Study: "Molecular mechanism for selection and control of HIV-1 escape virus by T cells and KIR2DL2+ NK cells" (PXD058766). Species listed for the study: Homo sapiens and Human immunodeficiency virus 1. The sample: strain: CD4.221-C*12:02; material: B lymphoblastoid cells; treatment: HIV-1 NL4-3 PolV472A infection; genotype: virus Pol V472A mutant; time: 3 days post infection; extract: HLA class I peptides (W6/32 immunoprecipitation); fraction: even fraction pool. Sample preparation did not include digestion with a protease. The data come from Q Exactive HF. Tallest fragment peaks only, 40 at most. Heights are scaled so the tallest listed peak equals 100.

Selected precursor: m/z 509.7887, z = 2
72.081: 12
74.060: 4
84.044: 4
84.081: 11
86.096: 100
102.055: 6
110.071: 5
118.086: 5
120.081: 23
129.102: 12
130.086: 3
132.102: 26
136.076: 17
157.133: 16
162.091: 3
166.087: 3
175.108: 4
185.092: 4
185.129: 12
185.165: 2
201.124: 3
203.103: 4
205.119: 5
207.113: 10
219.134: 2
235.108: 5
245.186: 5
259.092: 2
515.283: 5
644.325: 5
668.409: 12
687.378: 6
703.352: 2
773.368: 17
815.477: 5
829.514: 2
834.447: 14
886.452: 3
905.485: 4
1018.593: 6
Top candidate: LAFSRPSQL 98%
Modifications: none | Explained intensity: 57% | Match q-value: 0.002 | Source protein: F-box/WD repeat-containing protein 9 (FBXW9, Q5XUX1) | Protein positions: 45-53 | Organism: Homo sapiens | Neutral mass: 1017.563 Da | Residues the ladder does not order: S4-Q8
Peak annotations: 84.044: imm(Q-NH3); 86.096: imm(L/I); 120.081: imm(F); 132.102: y1+; 157.133: a2+; 185.092: internal PS; 185.129: b2+; 207.113: internal FS-CO; 235.108: internal FS; 687.378: y6+; 834.447: y7+; 905.485: y8+